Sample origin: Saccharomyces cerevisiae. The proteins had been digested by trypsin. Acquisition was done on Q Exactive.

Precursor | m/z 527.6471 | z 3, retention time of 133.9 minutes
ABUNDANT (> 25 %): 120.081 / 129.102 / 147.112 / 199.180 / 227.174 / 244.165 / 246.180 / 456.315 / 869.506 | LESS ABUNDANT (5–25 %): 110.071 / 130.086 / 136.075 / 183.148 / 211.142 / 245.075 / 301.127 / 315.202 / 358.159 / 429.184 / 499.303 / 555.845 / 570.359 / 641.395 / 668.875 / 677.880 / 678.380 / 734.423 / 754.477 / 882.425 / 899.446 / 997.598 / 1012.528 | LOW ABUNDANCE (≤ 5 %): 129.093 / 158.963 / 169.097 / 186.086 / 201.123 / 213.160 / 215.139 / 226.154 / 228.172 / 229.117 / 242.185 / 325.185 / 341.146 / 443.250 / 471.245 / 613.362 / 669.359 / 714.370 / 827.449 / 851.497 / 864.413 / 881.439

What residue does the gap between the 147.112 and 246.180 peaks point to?
It works out to 99.068, which fits valine (V) (residue mass 99.068).

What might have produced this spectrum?
LLEDLKDLANPIVK (99%)

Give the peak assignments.
199.180 a2, 129.102 y1-H2O, 869.506 y8, 456.315 y4, 246.180 y2, 227.174 b2, 147.112 y1, 734.423 y13^2, 358.159 internal-LED, 641.395 y6, 130.086 y1-NH3, 754.477 y7, 997.598 y9, 245.075 internal-ED, 499.303 y9^2, 678.380 y12^2+i, 668.875 y12-H2O^2, 570.359 y5, 677.880 y12^2, 555.845 y10^2, 211.142 internal-PI, 183.148 internal-PI-CO, 471.245 b4, 186.086 internal-AN, 242.185 internal-LK, 229.117 internal-DL, 213.160 internal-IV, 827.449 b7, 443.250 a4, 201.123 internal-DL-CO, 851.497 y8-H2O, 613.362 y11^2, 325.185 internal-NPI, 228.172 y2-H2O

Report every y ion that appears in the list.
y1, y2, y4, y5, y6, y7, y8, y9, y10, y11, y12 and y13.

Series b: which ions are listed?
b2, b4 and b7.

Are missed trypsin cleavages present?
The count is 1, after K6.

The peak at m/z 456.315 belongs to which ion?
The identity of the m/z 456.315 peak is y4: the last 4 residues (PIVK), charge 1+.